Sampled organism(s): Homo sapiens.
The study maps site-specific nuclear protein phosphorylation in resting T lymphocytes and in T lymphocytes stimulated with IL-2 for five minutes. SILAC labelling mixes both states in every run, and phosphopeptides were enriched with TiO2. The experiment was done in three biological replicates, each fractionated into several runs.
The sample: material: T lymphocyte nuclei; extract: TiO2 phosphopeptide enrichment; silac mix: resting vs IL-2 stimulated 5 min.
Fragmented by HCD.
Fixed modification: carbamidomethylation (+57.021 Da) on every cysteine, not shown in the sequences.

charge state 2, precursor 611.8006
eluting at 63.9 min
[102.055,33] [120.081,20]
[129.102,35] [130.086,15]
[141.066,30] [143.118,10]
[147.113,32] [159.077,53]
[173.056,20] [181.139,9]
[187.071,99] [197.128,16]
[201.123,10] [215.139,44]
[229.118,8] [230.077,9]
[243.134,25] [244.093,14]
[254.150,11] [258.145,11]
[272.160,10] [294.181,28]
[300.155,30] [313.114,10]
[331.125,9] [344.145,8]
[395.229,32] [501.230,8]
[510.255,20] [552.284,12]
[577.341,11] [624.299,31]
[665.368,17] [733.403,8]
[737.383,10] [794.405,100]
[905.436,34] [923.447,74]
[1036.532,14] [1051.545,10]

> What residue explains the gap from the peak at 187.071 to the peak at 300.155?
Measured gap 113.084 versus residue mass 113.084: a match to leucine or isoleucine (L/I).

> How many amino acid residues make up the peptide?
It contains 11 residues.

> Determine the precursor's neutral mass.
1221.587 Da, which is the difference m/z − 1.00728 multiplied by 2.

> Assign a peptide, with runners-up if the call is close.
GEIEGLNDTFK [0.99]

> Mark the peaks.
ion	m/z
immonium E	102.06
immonium F	120.08
y1-H2O	129.10
y1-NH3	130.09
y1	147.11
a2	159.08
b2	187.07
internal-EI-CO	215.14
internal-ND	230.08
internal-EI	243.13
a3	272.16
y2	294.18
b3	300.16
internal-NDT-H2O	313.11
internal-NDT	331.13
y3	395.23
y4	510.26
y5	624.30
y6	737.38
y7	794.41
y8-H2O	905.44
y8	923.45
y9	1036.53

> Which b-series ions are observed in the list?
b2 and b3.